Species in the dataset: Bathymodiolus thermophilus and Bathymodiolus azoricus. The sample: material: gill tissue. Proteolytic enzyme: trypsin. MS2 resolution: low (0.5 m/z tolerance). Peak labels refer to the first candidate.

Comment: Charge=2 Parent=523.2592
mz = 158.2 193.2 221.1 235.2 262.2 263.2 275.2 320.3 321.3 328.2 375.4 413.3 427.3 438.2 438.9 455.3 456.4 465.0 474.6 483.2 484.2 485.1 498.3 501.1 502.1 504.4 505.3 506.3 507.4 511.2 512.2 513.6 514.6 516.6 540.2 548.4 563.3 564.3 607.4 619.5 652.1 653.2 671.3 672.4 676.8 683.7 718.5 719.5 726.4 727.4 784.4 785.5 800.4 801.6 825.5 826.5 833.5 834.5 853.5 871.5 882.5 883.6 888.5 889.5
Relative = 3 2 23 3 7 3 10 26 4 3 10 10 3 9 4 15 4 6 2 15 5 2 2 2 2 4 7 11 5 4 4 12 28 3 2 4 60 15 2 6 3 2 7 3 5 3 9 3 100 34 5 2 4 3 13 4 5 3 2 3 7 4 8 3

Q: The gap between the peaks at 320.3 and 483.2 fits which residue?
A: The separation is 162.9, consistent with tyrosine (Y) at residue mass 163.1.

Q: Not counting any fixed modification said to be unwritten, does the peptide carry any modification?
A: No, nothing to report.

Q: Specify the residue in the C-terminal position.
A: R, arginine.

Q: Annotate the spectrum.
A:
726.4: y6
563.3: y5
727.4: y6 iso1
514.6: prec-H2O²⁺
320.3: b3
221.1: b2
455.3: a4
483.2: b4
564.3: y5 iso1
825.5: y7
506.3: y4
375.4: y3
413.3: y7²⁺
262.2: y2
671.3: b6
882.5: y8
784.4: b7
484.2: b4 iso1
507.4: y4 iso1
826.5: y7 iso1
883.6: y8 iso1
158.2: y1-NH3
672.4: b6 iso1
871.5: b8
853.5: b8-H2O
540.2: b5
193.2: a2
785.5: b7 iso1

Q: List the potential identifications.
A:
* YGVYGMLSR, 99%

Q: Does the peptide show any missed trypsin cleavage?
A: Zero.